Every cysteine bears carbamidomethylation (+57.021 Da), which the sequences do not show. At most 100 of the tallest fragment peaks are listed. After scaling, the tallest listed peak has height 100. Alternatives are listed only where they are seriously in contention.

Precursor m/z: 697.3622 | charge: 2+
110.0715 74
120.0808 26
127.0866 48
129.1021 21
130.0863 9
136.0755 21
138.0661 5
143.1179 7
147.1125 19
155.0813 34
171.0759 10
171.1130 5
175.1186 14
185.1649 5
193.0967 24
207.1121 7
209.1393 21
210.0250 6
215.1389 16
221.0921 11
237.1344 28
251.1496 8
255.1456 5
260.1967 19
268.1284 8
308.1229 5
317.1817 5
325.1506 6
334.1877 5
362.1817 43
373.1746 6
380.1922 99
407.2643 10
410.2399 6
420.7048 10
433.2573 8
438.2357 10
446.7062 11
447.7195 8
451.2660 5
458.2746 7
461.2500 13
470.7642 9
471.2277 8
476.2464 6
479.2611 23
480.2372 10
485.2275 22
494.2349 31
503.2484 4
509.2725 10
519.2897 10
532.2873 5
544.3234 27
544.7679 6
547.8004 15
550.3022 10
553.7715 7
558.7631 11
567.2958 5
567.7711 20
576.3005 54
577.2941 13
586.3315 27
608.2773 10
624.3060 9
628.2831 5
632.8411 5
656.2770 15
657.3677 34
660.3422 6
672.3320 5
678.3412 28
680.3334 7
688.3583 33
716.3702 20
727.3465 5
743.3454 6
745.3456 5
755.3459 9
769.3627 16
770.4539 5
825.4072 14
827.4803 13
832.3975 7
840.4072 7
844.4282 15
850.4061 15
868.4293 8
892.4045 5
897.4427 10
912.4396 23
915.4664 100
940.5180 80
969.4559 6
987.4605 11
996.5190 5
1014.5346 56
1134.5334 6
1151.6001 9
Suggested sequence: ELHVAQGDHFIK (prob. 99%)
Molecular formula: C63H96N18O18; Calculated monoisotopic mass: 1392.7150 Da; Precursor mass error: -3.7 ppm; Share of listed intensity explained: 56%; Cleavages seen: 10 of 11; Source protein: Thioredoxin domain-containing protein 5 (TXNDC5, Q8NBS9); Location: 200-211; Taxon: Homo sapiens; Order taken from the database: G7-D8
What each peak is:
147.1125: y1
260.1967: y2
407.2643: y3
544.3234: y4
716.3702: y6
844.4282: y7
915.4664: y8
1014.5346: y9
1151.6001: y10
576.3005: y10^2+
632.8411: y11^2+
380.1922: b3
479.2611: b4
550.3022: b5
850.4061: b8
987.4605: b9
494.2349: b9^2+
1134.5334: b10
567.7711: b10^2+
624.3060: b11^2+
129.1021: y1-H2O
130.0863: y1-NH3
996.5190: y9-H2O
567.2958: y10-H2O^2+
362.1817: b3-H2O
461.2500: b4-H2O
532.2873: b5-H2O
660.3422: b6-H2O
832.3975: b8-H2O
969.4559: b9-H2O
485.2275: b9-H2O^2+
558.7631: b10-H2O^2+
215.1389: a2
451.2660: a4
688.3583: prec-H2O^2+
143.1179: internal-VA-CO
171.1130: internal-VA
209.1393: internal-HV-CO
237.1344: internal-HV
251.1496: internal-LH
110.0715: imm. H
120.0808: imm. F

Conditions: The sample derives from Homo sapiens. Experimental condition: material: lung tissue; clinical group: lung adenocarcinoma tumor; method: nanoLC-MS/MS, Q Exactive Plus, data-dependent, label-free. The fragmentation method was HCD.